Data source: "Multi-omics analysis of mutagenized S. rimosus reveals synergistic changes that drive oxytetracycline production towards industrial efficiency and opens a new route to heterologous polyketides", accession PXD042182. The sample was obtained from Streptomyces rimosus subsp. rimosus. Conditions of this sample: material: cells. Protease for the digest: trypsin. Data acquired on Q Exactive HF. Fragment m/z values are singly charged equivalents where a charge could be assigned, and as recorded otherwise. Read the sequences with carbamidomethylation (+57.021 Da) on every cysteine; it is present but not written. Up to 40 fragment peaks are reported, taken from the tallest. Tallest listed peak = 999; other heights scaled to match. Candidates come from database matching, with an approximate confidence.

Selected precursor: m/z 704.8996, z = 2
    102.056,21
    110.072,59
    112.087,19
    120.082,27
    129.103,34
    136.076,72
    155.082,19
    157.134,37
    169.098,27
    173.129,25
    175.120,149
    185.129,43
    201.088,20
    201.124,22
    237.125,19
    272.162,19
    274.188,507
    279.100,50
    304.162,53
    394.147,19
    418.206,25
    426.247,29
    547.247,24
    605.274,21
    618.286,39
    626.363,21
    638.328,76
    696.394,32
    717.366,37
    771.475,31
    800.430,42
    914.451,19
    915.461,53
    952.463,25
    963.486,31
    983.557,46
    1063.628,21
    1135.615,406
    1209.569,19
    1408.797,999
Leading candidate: PATRPDVAVLDVR (leaning, 80%)
Measured neutral mass: 1407.785 Da
Fragment ions: 1408.797 = precursor; 274.188 = y2; 1135.615 = b11; 175.120 = y1; 638.328 = b6; 983.557 = y9; 696.394 = precursor-NH3++; 771.475 = y7; 426.247 = b4; 169.098 = b2; 112.087 = Imm-R-NH3